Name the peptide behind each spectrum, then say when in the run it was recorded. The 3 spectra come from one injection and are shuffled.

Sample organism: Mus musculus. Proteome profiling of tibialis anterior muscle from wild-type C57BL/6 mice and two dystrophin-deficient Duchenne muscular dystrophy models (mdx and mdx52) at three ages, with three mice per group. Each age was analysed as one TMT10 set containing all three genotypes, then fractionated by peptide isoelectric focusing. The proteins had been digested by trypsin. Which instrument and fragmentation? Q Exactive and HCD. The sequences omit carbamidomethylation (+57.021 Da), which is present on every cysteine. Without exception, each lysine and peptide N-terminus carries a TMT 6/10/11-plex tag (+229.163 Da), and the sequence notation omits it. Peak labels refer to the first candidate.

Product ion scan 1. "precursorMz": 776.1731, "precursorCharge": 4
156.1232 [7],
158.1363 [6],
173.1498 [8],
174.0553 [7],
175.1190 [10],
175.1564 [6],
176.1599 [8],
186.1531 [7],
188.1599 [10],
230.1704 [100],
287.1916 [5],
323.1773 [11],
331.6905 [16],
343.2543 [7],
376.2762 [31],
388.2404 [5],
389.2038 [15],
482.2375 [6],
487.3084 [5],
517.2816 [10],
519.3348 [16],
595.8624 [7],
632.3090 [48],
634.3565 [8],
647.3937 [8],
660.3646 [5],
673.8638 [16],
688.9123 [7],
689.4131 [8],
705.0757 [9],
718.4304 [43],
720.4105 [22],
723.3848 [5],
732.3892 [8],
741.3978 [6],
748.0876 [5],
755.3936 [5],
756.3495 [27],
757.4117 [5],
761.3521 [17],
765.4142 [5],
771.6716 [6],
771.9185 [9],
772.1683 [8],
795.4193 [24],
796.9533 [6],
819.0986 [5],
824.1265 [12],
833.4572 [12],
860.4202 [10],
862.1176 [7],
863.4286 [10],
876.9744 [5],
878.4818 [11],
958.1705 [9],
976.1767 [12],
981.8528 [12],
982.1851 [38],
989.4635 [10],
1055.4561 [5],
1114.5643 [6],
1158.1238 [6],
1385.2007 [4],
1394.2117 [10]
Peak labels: {"y1": 376.2762, "y2": 519.3348, "y3": 647.3937, "y4": 718.4304, "y5": 833.4572, "y6(2+)": 595.8624, "y8(2+)": 688.9123, "y10(2+)": 796.9533, "y11(2+)": 878.4818, "y12(3+)": 705.0757, "y13(3+)": 748.0876, "y15(3+)": 824.1265, "b1": 287.1916, "b2": 388.2404, "b3": 517.2816, "b4": 632.3090, "b5": 761.3521, "b6": 860.4202, "b7": 989.4635, "b8(2+)": 673.8638, "b9(2+)": 755.3936, "b11(2+)": 863.4286, "b15(3+)": 795.4193, "b16(3+)": 819.0986, "precursor-18(4+)": 771.6716, "precursor-17(4+)": 771.9185, "internal-EK": 487.3084, "intact tag": 230.1704, "y8(2+) isotope": 689.4131, "precursor-17(4+) isotope": 772.1683}
Peptide: GTEDEVEKYSESVKDAQE(+14.02)K
Estimated confidence: 0.90
RT: 41.9 min

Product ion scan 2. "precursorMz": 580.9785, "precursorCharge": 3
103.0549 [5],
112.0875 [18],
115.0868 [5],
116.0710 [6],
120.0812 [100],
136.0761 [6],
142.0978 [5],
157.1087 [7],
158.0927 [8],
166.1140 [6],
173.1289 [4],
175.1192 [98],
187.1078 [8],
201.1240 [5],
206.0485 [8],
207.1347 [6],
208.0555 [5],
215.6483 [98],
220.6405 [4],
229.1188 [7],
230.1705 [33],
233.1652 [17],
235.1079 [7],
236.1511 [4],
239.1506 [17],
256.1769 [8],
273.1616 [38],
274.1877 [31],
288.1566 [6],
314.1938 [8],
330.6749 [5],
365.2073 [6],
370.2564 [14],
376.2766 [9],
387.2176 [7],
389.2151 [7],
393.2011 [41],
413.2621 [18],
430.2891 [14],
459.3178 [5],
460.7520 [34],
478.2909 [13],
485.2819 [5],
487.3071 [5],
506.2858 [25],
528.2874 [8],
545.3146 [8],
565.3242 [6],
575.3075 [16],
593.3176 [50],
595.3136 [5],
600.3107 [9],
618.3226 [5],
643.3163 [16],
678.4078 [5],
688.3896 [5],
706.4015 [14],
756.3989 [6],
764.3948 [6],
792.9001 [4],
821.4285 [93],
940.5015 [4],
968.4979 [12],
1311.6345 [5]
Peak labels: {"y1": 175.1192, "y2(2+)": 166.1140, "y3": 430.2891, "y3(2+)": 215.6483, "y4": 545.3146, "y4(2+)": 273.1616, "y5(2+)": 330.6749, "y6(2+)": 387.2176, "y7(2+)": 460.7520, "y10(2+)": 618.3226, "b1": 393.2011, "b2": 506.2858, "b3": 593.3176, "b4": 706.4015, "b5": 821.4285, "b6": 968.4979, "b9": 1311.6345, "y1-18": 157.1087, "y1-17": 158.0927, "y2-17": 314.1938, "y3-17": 413.2621, "y3-17(2+)": 207.1347, "y4-17": 528.2874, "y5-17": 643.3163, "y6-17": 756.3989, "b4-18": 688.3896, "a1": 365.2073, "a2": 478.2909, "a3": 565.3242, "a4": 678.4078, "a6": 940.5015, "precursor-17(3+)": 575.3075, "internal-LS-28": 173.1289, "internal-LS": 201.1240, "internal-LD": 229.1188, "internal-VR": 256.1769, "imm(R-17)": 112.0875, "imm(F)": 120.0812, "intact tag": 230.1705}
Peptide: M(+31.99)LSLDFLDDVRR
Estimated confidence: 0.90
RT: 54.0 min

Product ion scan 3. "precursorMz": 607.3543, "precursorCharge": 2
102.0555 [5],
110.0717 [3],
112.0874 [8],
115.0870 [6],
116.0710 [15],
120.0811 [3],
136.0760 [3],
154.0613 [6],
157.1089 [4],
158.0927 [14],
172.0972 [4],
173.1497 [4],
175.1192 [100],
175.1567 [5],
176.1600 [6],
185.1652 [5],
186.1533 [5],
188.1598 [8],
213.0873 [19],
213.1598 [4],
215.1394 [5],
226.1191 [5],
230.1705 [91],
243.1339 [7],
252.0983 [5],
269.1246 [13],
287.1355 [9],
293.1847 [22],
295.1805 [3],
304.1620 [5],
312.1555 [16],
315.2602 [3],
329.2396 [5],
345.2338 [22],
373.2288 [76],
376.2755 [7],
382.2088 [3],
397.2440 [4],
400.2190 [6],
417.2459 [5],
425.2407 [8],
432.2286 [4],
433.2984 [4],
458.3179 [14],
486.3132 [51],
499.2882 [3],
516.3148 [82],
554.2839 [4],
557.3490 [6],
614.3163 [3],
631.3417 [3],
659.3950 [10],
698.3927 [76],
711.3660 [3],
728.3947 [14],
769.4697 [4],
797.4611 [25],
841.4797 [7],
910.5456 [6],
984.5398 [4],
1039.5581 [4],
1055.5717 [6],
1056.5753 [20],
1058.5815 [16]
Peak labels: {"y1": 175.1192, "y2": 304.1620, "y3": 417.2459, "y4": 516.3148, "y5": 631.3417, "y6": 728.3947, "y7": 841.4797, "b1": 373.2288, "b2": 486.3132, "b4": 698.3927, "b5": 797.4611, "b6": 910.5456, "y1-18": 157.1089, "y1-17": 158.0927, "y2-17": 287.1355, "y3-17": 400.2190, "y4-17": 499.2882, "y5-17": 614.3163, "y6-17": 711.3660, "a1": 345.2338, "a2": 458.3179, "a5": 769.4697, "internal-VL-28": 185.1652, "internal-PD": 213.0873, "internal-VL": 213.1598, "internal-LE-28": 215.1394, "internal-LE": 243.1339, "internal-PDV": 312.1555, "internal-LPDV": 425.2407, "internal-PDVLE": 554.2839, "imm(E)": 102.0555, "imm(R-17)": 112.0874, "intact tag": 230.1705}
Peptide: E(+14.02)LPDVLER
Estimated confidence: 0.90
RT: 48.4 min